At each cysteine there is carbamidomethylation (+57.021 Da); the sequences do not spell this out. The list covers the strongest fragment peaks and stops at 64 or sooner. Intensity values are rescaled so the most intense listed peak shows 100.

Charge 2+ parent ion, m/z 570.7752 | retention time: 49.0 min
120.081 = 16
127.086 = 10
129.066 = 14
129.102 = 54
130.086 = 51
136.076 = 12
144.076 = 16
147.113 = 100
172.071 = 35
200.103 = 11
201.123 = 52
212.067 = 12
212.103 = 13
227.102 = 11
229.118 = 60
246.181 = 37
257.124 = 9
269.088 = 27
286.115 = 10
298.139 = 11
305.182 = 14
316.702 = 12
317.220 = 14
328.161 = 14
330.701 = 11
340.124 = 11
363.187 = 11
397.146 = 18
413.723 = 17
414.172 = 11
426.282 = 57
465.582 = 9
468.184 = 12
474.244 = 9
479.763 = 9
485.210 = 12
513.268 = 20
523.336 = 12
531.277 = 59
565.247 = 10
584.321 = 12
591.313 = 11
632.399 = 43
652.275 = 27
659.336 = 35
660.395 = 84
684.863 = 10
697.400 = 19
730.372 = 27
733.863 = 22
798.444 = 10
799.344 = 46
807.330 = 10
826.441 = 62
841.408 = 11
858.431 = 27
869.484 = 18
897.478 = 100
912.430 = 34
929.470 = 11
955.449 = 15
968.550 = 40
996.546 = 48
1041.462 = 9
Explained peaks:
mz,ion
147.113,y1 +K
363.187,y3 +TD
565.247,y5 +SD
652.275,y6 +S
799.344,y7 +F
912.430,y8 +I
1041.462,y9 +E
229.118,b2 +VE
129.102,y1-H2O
130.086,y1-NH3
201.123,a2
120.081,immonium F
Candidate: VEIFSSDTDK
Certainty: 0.99
Modifications: none | Calculated mass: 1139.5346 Da | Matched intensity: 29% | Measured neutral mass: 1139.536 Da | Residues whose order the peaks leave open: S6-D7, T8-D9

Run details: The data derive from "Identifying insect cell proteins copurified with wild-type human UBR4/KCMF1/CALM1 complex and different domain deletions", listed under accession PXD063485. Organism(s): Trichoplusia ni. Sample details: strain: High Five cells; material: purified recombinant human UBR4/KCMF1/CALM1 complex with copurified insect proteins; extract: HisTrap affinity and size-exclusion purification. The proteins underwent trypsin digestion. Recorded with HCD fragmentation (instrument: Orbitrap Exploris 480).